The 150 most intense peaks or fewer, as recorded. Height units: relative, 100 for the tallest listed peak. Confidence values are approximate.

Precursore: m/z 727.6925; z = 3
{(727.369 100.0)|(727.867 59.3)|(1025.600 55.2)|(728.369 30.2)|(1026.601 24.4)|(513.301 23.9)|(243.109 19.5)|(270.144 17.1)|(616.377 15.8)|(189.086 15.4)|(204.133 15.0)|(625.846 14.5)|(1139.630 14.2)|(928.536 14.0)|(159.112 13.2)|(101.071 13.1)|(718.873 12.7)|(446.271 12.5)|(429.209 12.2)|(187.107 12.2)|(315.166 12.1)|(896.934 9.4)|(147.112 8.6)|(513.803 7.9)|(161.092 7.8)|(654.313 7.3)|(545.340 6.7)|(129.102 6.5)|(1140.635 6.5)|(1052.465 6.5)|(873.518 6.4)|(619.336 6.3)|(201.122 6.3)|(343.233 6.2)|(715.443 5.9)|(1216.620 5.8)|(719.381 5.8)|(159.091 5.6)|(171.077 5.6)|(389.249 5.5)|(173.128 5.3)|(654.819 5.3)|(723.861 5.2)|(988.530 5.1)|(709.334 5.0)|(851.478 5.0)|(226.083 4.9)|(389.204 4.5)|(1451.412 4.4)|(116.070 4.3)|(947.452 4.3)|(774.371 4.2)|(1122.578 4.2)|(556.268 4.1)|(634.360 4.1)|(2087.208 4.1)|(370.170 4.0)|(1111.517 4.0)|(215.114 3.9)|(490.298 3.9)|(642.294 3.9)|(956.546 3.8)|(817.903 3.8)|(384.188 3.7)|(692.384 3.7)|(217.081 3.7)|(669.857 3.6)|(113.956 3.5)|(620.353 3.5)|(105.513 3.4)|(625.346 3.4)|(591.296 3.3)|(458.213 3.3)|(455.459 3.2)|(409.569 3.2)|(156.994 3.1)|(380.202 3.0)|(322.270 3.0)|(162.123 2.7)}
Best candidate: STVTSASTTENNDGTVAVK(+114.04)GK (99%)
Mods: a diglycine remnant of ubiquitin on K19; Molecular formula: C87H149N27O38; Calculated monoisotopic mass: 2180.0557 Da; Share of listed intensity explained: 23%; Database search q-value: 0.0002; Observed mass: 2180.056 Da; Order taken from the database: S1-T2, S5-A6, T9-E10, G14-T15
Ion assignments:
- 147.11: y1
- 204.13: y2
- 446.27: y3
- 545.34: y4
- 616.38: y5
- 715.44: y6
- 873.52: y8
- 988.53: y9
- 1216.62: y11
- 723.86: y13++
- 774.37: y14++
- 817.90: y15++
- 896.93: y17++
- 947.45: y18++
- 189.09: b2
- 389.20: b4
- 129.10: y1-H2O
- 187.11: y2-NH3
- 171.08: b2-H2O
- 270.14: b3-H2O
- 161.09: a2

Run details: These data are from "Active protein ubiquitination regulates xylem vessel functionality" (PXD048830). This sample is of Arabidopsis thaliana origin. Recorded for this sample: material: seedling; treatment: dexamethasone (DEX); dose: 10 uM; time: 6 h; medium: Murashige and Skoog medium; extract: ubiquitin remnant (K-ε-GG) peptide immunoprecipitation. The digestion used trypsin. Fragment spectra were generated by HCD and measured on Q Exactive Plus.